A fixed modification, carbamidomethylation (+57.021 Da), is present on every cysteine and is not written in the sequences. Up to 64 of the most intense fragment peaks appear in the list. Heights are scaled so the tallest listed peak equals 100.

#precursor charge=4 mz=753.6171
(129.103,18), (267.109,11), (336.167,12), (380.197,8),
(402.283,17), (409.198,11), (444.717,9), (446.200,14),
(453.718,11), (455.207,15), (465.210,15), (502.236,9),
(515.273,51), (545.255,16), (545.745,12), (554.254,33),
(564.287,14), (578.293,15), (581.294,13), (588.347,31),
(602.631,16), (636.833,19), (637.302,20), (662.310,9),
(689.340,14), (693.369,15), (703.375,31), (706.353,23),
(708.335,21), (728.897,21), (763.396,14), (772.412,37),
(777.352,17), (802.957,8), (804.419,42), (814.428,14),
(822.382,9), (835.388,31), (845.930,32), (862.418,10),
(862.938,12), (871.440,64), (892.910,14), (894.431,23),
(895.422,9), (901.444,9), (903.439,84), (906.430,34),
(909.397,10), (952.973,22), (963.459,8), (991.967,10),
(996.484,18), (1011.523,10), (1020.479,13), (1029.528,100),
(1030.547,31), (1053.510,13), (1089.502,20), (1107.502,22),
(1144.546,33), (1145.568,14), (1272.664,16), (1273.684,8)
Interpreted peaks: y3 +RVK at 402.283, y5 +AD at 588.347, y6 +D at 703.375, y7 +T at 804.419, y9 +PQ at 1029.528, y9++ at 515.273, y10 +D at 1144.546, y11 +K at 1272.664, y11++ at 636.833, y12++ +L at 693.369, y13++ +A at 728.897, y14++ +S at 772.412, y15++ +M[Oxidation] at 845.930, y15+++ at 564.287, y16++ +D at 903.439, y16+++ at 602.631, y17++ +V at 952.973, y18++ +S at 996.484, y19++ +N at 1053.510, b3 +TPH at 336.167, b4 +E at 465.210, b5 +I at 578.293, b6 +Q at 706.353, b7 +E at 835.388, b8 +A at 906.430, b8++ at 453.718, b9 +N at 1020.479, b10 +S at 1107.502, b10++ at 554.254, b18++ at 991.967, y1-H2O at 129.103, y9-H2O at 1011.523, y14-H2O++ at 763.396, y16-CH4SO++ at 871.440, y16-H2O++ at 894.431, b7-H2O++ at 409.198, b8-H2O++ at 444.717, b9-NH3++ at 502.236, b10-H2O at 1089.502, b10-H2O++ at 545.255, b10-NH3++ at 545.745, int(HE) at 267.109
Top candidate: TPHEIQEANSVDM[Oxidation]SALKDPQTDADRVK (prob. 99%)
PTMs: oxidation on M13
Chemical formula: C124H203N37O48S
Mass error: +3.0 ppm
Explained intensity: 79%
Cleavages seen: 20 of 26
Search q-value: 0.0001
Protein match: Cytochrome b-c1 complex subunit Rieske, mitochondrial (RIP1, P08067)
Residues: 122-148
Protein's organism: Saccharomyces cerevisiae

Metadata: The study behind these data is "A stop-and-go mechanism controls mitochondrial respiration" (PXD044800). The sample originates from Saccharomyces cerevisiae. The sample: material: mitochondria. The proteins had been digested by trypsin. The instrument in this experiment was Orbitrap Exploris 480.